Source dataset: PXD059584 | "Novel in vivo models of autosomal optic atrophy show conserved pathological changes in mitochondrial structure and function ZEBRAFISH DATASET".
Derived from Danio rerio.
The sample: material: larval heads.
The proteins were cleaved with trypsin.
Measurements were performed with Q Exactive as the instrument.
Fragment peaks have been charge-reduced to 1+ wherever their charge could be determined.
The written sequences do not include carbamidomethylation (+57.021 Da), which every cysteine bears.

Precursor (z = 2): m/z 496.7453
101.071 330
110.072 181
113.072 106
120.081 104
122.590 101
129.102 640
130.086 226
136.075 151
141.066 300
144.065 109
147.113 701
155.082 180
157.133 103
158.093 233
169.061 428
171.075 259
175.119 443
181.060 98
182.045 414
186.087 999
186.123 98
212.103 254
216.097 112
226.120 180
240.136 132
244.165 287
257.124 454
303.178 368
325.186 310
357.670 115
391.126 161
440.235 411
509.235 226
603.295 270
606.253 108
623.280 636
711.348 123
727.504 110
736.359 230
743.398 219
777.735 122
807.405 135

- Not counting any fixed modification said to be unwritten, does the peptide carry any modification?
  Yes, specifically oxidation on M6.

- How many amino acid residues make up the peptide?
  Its length is 9 residues.

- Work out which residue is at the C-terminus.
  K (lysine).

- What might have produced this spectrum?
  ANALNM[Oxidation]SQK
Certainty: 99%
Close rivals: n/a

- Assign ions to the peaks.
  {"147.113": "y1", "509.235": "y4", "623.280": "y5", "736.359": "y6", "807.405": "y7", "186.087": "b2", "257.124": "b3", "129.102": "y1-18", "130.086": "y1-17", "606.253": "y5-17", "743.398": "y7-64", "169.061": "b2-17", "158.093": "a2", "101.071": "immonium Q"}

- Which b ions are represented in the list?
  b2 and b3.

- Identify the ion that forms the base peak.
  m/z 186.087 is assigned as b2, that is, the first 2 residues (AN), charge 1+.

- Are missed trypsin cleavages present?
  No site was missed.